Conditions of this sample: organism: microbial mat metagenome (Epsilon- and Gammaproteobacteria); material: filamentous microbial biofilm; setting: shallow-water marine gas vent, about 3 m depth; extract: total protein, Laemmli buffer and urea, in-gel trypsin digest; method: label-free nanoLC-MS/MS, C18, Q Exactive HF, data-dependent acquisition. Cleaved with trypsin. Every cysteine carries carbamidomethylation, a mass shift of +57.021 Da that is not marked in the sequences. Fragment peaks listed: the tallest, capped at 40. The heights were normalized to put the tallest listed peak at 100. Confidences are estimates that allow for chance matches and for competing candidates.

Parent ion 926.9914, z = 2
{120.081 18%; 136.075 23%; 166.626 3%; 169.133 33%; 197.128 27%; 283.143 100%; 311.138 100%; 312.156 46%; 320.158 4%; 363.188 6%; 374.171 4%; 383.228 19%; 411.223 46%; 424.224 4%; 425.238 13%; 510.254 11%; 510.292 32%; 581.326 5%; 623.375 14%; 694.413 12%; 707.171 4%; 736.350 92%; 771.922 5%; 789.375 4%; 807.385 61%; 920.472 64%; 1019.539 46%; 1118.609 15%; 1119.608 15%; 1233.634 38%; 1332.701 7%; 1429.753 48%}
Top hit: FYLPVDVVIAPEFTDK
How sure: 99%
Next best: none
Chemical formula: C90H133N17O25
Calculated mass: 1851.9659 Da
Share of listed intensity explained: 95%
Backbone bonds with an ion: 11 of 15
Neutral mass: 1851.968 Da
Residues the ladder does not order: F1-Y2, P11-E12, T14-K16
Fragment assignments: 120.08 immonium F; 136.08 immonium Y; 169.13 internal PV-CO; 197.13 internal PV; 283.14 a2; 311.14 b2; 312.16 internal PVD; 363.19 y3; 374.17 internal PEF; 411.22 internal PVDV; 424.22 b3; 425.24 internal LPVD; 510.25 y4; 510.29 internal PVDVV; 623.38 internal PVDVVI; 736.35 y6; 771.92 y14²⁺; 789.38 y7-H2O; 807.39 y7; 920.47 y8; 1019.54 y9; 1118.61 y10; 1119.61 y10+i; 1233.63 y11; 1332.70 y12; 1429.75 y13